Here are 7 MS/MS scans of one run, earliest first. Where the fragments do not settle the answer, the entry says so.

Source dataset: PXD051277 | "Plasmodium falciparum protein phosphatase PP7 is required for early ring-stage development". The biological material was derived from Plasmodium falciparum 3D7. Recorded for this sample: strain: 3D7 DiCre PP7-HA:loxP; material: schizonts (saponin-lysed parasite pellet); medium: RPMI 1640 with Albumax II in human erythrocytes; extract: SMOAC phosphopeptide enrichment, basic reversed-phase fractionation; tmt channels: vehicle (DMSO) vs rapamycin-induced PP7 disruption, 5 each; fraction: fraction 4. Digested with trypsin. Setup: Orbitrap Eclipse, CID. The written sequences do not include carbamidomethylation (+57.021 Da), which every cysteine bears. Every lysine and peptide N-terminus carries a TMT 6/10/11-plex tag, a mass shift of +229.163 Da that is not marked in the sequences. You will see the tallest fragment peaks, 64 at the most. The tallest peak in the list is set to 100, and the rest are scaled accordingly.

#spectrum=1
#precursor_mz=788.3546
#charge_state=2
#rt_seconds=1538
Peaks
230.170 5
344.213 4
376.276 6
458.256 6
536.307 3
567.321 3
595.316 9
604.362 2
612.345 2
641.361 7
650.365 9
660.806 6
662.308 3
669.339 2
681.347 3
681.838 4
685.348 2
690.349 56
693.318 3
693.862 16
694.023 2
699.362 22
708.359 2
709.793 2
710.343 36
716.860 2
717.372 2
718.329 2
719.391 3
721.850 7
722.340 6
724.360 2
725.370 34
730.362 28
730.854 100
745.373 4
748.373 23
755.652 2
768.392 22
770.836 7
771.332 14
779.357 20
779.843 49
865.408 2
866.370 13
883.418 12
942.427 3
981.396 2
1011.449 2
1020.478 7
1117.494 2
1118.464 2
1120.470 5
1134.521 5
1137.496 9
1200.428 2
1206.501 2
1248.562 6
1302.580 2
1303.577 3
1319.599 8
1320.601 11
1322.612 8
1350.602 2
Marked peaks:
y1 +K 376.276
y2 +C 536.307
y4 +S(ph)Y 866.370
y5 +D 981.396
y6 +H 1118.464
b1 +N 344.213
b2 +N 458.256
b3 +H 595.316
b4 +D 710.343
b7 +S(ph)YC 1200.428
y4-H3PO4 768.392
y5-H3PO4 883.418
y6-H3PO4 1020.478
y7-H3PO4 1134.521
b4-NH3 693.318
b6-H3PO4 942.427
a3 567.321
prec-H2O 2+ 779.357
prec-NH3 2+ 779.843
whole tag 230.170
Interpretation: NNHDS(ph)YCK (confidence 0.99)

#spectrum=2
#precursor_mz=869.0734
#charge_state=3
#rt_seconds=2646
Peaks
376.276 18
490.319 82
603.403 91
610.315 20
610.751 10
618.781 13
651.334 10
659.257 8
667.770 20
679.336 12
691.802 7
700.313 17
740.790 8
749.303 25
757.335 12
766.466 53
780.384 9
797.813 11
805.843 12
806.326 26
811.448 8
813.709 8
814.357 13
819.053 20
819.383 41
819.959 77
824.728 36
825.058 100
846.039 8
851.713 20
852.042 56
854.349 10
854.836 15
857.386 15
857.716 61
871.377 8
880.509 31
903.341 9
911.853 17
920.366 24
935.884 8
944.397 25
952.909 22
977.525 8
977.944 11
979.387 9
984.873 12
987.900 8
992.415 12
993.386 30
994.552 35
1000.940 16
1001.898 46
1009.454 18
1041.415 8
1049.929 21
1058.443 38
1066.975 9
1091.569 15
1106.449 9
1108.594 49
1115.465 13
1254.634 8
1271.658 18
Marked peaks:
y1 +K 376.276
y2 +N 490.319
y3 +I 603.403
y4 +Y 766.466
y5 +N 880.509
y6 +N 994.552
y7 +N 1108.594
y8 +Y 1271.658
y15 2+ 1066.975
b3 +ENH 610.315
b7 1106.449
b8 2+ +N 610.751
b9 2+ +N 667.770
b10 2+ +Y 749.303
b11 2+ +N 806.326
b13 2+ +NN 920.366
b14 2+ +Y 1001.898
b15 2+ +I 1058.443
b16 2+ +N 1115.465
y6-NH3 977.525
y7-NH3 1091.569
y8-NH3 1254.634
b4-H3PO4 679.336
b5-H3PO4 780.384
b9-H3PO4 2+ 618.781
b9-NH3 2+ 659.257
b10-H3PO4 2+ 700.313
b10-NH3 2+ 740.790
b11-H3PO4 2+ 757.335
b11-NH3 2+ 797.813
b12-H3PO4 2+ 814.357
b12-NH3 2+ 854.836
b13-H3PO4 2+ 871.377
b13-NH3 2+ 911.853
b14-H3PO4 2+ 952.909
b14-NH3 2+ 993.386
b15-H3PO4 2+ 1009.454
b15-NH3 2+ 1049.929
Interpretation: ENHS(ph)TNNNNYNNNYINK (confidence 0.90)

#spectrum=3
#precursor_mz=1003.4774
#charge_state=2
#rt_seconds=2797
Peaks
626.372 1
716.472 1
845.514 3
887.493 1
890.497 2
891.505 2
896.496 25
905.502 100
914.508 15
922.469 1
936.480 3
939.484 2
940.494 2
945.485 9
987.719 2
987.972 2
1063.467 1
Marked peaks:
y3 +SYK 626.372
b2 +KE 716.472
b3 +E 845.514
y7-H3PO4 1063.467
Interpretation: KEES(ph)NSS(ph)SYK (confidence 0.40) or KEES(ph)NS(ph)SSYK (confidence 0.25) or KEESNS(ph)S(ph)SYK (confidence 0.15) or something unlisted (confidence 0.20)

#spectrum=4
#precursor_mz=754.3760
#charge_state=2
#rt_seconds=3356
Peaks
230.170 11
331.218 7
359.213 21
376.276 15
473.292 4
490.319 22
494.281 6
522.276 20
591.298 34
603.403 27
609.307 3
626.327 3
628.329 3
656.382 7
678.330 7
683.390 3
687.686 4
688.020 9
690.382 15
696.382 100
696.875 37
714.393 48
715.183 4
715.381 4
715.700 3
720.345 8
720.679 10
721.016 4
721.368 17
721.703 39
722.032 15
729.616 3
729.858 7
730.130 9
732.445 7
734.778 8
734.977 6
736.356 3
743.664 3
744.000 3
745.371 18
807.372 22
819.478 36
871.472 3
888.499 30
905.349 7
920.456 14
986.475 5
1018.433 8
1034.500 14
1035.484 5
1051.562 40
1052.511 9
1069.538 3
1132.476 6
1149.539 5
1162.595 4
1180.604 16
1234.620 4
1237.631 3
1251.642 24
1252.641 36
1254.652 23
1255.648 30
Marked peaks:
y1 +K 376.276
y2 +N 490.319
y3 +I 603.403
y4 +E 732.445
y5 +S 819.478
y6 +S(ph) 986.475
y7 +Y 1149.539
b1 +E 359.213
b2 +Y 522.276
b5 +S(ph)SE 905.349
b6 +I 1018.433
b7 +N 1132.476
y2-NH3 473.292
y6-H3PO4 888.499
y7-H3PO4 1051.562
b3-H3PO4 591.298
b4-H3PO4 678.330
b5-H3PO4 807.372
b6-H3PO4 920.456
b7-H3PO4 1034.500
a1 331.218
a2 494.281
prec-H2O 2+ 745.371
whole tag 230.170
Interpretation: EYS(ph)SEINK (confidence 0.75) or EYSS(ph)EINK (confidence 0.25)

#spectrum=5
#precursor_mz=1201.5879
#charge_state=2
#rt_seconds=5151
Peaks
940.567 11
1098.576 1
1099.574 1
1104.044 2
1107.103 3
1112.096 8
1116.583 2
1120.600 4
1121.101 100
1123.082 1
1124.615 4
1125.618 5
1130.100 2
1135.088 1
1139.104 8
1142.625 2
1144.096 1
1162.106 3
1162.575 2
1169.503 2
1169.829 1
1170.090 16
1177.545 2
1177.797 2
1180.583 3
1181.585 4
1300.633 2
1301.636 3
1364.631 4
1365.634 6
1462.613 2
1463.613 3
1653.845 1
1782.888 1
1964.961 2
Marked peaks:
y7 1180.583
y9 +S(ph)D 1462.613
b6 940.567
y7-CH4SO 1116.583
y7-H2O 1162.575
y9-H3PO4 1364.631
b8-H3PO4 1124.615
b8-H3PO4 13C 1125.618
y7 13C 1181.585
y9-H3PO4 13C 1365.634
y9 13C 1463.613
Interpretation: LLQQIDS(ph)DERNEEM(ox)K (confidence 0.60) or something unlisted (confidence 0.40)

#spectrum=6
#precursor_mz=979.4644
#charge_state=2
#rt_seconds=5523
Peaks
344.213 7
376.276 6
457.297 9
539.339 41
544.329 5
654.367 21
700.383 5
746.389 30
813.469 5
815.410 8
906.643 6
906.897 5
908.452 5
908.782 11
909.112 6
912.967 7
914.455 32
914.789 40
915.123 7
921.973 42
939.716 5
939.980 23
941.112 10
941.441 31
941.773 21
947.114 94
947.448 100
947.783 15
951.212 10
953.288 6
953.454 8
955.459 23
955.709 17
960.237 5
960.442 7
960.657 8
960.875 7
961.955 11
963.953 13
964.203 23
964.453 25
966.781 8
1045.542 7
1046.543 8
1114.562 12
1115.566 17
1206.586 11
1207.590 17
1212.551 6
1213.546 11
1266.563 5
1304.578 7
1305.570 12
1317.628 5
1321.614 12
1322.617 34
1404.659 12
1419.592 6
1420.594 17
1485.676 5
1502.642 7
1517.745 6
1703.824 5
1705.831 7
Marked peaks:
y1 +K 376.276
y2 +Y 539.339
y3 +D 654.367
y6 +LYD 1045.542
y7 +S(ph) 1212.551
b1 +N 344.213
b2 +I 457.297
b3 +S 544.329
b5 +SD 746.389
b10 1419.592
y5-H2O 914.455
y7-H3PO4 1114.562
b6-H3PO4 815.410
b9-H3PO4 1206.586
b10-H3PO4 1321.614
y6 13C 1046.543
b9-H3PO4 13C 1207.590
Interpretation: NISSDS(ph)LYDDYK (confidence 0.99)

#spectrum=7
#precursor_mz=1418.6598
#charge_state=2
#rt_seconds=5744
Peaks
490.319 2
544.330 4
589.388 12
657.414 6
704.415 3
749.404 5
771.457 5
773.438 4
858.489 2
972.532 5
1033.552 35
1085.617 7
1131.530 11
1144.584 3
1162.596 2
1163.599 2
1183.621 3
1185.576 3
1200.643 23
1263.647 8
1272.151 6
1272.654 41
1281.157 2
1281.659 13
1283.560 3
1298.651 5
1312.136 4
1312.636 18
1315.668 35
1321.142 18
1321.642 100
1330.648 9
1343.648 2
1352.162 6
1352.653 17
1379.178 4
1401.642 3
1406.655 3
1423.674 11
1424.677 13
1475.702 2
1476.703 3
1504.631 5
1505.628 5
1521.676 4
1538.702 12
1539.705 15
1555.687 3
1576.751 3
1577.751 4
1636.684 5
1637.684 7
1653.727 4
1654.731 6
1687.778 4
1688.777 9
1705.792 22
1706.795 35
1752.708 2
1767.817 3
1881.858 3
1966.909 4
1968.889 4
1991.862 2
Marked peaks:
y2 +NK 490.319
y3 +V 589.388
y4 +D 704.415
y7 +PYS(ph) 1131.530
y11 1636.684
b3 +NSL 544.330
b4 +I 657.414
b5 +N 771.457
b6 +S 858.489
b7 +N 972.532
b8 +I 1085.617
b9 +D 1200.643
b10 +D 1315.668
b11 +C 1475.702
b12 +T 1576.751
b13 +E 1705.792
y5-H3PO4 773.438
y7-H3PO4 1033.552
y8-H3PO4 1162.596
y9-H3PO4 1263.647
y10-H3PO4 1423.674
y10-NH3 1504.631
y11-H3PO4 1538.702
y12-H3PO4 1653.727
b9-NH3 1183.621
b10-NH3 1298.651
b13-H2O 1687.778
b13-NH3 1688.777
y8-H3PO4 13C 1163.599
y10-H3PO4 13C 1424.677
b11 13C 1476.703
y10-NH3 13C 1505.628
y11-H3PO4 13C 1539.705
b12 13C 1577.751
y11 13C 1637.684
y12-H3PO4 13C 1654.731
b13 13C 1706.795
Interpretation: NSLINSNIDDCTEPYS(ph)DVNK (confidence 0.99)